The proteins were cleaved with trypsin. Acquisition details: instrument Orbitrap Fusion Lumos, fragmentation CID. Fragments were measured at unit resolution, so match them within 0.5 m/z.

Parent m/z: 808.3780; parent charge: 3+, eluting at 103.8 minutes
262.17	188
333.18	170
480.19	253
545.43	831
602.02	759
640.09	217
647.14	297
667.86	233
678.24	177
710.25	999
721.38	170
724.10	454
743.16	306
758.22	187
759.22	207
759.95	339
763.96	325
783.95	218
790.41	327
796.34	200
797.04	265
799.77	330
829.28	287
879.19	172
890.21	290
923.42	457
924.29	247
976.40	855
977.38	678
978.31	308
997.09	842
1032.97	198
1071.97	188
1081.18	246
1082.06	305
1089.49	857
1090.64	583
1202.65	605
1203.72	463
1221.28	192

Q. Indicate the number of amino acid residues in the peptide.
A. Peptide length = 18 residues.

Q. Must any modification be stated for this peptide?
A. Yep: a TMT 6/10/11-plex tag on the N-terminus and phosphorylation on S14.

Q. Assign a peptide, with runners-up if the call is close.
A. (+229.16)-LIEDEFIIDESDQS(+79.97)FASR - good, 85% / (+229.16)-LIEDEFIIDES(+79.97)DQSFASR - speculative, 10%

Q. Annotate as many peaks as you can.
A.
ion	m/z
y2	262.17
y3	333.18
y4	480.19
y5	647.14
y11(2+)	667.86
b10(2+) or y12(2+)	724.10
y6-17 or b11-18(2+)	758.22
b5	829.28
y8-98	879.19
y7	890.21
b14-98(2+)	923.42
b6	976.40
b6+i	977.38
b15-98(2+)	997.09
b7	1089.49
b7+i	1090.64
b8	1202.65
b8+i	1203.72
y10	1221.28

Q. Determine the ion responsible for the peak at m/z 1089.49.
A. Peak at m/z 1089.49, assigned b7: the first 7 residues (LIEDEFI), charge 1+.

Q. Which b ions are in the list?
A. b5, b6, b7 and b8.